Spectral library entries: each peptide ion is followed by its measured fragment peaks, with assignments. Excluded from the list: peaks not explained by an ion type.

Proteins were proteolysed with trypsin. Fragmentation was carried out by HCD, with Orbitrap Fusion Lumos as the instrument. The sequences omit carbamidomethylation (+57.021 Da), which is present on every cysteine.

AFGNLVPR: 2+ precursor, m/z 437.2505
<pre>
[86.097]=999 "imm L/I"
[87.056]=58 "imm N"
[120.081]=847 "imm F"
[175.120]=160 "y1"
[191.119]=389 "a2"
[219.114]=65 "b2"
[255.146]=46 "y2-17"
[272.173]=142 "y2"
[371.242]=96 "y3"
[484.327]=62 "y4"
[598.370]=47 "y5"
[655.392]=334 "y6"
</pre>
Confidence in the match: almost certain, 99%

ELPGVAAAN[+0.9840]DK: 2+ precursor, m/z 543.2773
<pre>
[84.045]=89 "imm E-18"
[84.081]=108 "imm K-17"
[86.097]=526 "imm L/I"
[129.103]=208 "y1-18"
[130.087]=66 "y1-17"
[147.113]=131 "y1"
[155.082]=149 "internal PG"
[215.140]=554 "a2"
[225.124]=58 "b2-18"
[243.135]=136 "b2"
[254.151]=122 "internal PGV"
[262.141]=140 "y2"
[422.216]=999 "y9^2"
[519.243]=85 "y5"
[590.280]=237 "y6"
[689.349]=78 "y7"
[746.370]=185 "y8"
[843.423]=334 "y9"
</pre>
Confidence in the match: highly likely, 95%

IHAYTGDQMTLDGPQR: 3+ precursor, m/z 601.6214
<pre>
[104.053]=171 "imm M"
[136.076]=108 "imm Y"
[175.120]=150 "y1"
[187.145]=180 "internal TL-28"
[215.140]=82 "internal TL"
[234.125]=74 "b4-18^2"
[251.151]=246 "b2"
[322.189]=164 "b3"
[379.679]=145 "b7^2"
[400.232]=130 "y3"
[443.708]=85 "b8^2"
[457.254]=999 "y4"
[485.253]=100 "b4"
[550.748]=93 "b10-18^2"
[572.281]=993 "y5"
[586.301]=86 "b5"
[643.323]=96 "b6"
[685.366]=542 "y6"
[758.350]=239 "b7"
[768.402]=99 "y7-18"
[786.413]=679 "y7"
[886.408]=619 "b8"
[899.443]=75 "y8-18"
[917.455]=261 "y8"
[1017.450]=150 "b9"
[1100.487]=108 "b10-18"
</pre>
Confidence in the match: almost certain, 99%